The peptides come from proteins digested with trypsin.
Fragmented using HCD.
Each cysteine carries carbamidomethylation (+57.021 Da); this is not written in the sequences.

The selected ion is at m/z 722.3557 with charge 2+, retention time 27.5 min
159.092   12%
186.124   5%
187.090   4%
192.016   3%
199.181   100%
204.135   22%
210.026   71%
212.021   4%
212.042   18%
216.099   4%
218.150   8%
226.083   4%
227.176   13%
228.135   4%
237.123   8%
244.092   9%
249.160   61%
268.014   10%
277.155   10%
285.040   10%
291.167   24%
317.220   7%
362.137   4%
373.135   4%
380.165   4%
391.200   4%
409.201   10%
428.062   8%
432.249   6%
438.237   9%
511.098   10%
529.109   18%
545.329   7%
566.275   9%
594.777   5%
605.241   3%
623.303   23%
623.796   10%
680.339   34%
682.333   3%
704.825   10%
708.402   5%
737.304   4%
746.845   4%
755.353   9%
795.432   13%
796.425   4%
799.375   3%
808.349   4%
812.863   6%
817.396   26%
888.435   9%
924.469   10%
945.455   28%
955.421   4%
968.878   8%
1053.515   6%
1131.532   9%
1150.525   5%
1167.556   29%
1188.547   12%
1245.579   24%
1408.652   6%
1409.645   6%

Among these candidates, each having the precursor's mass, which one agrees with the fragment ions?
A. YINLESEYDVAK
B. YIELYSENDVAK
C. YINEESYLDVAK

C; YINEESYLDVAK.

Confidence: almost certain
Assigned peaks: {"218.150": "y2", "249.160": "a2", "277.155": "b2", "317.220": "y3", "373.135": "NEE internal", "391.200": "b3", "432.249": "y4", "545.329": "y5", "708.402": "y6", "795.432": "y7", "924.469": "y8", "1053.515": "y9", "1150.525": "y10-NH3", "1167.556": "y10"}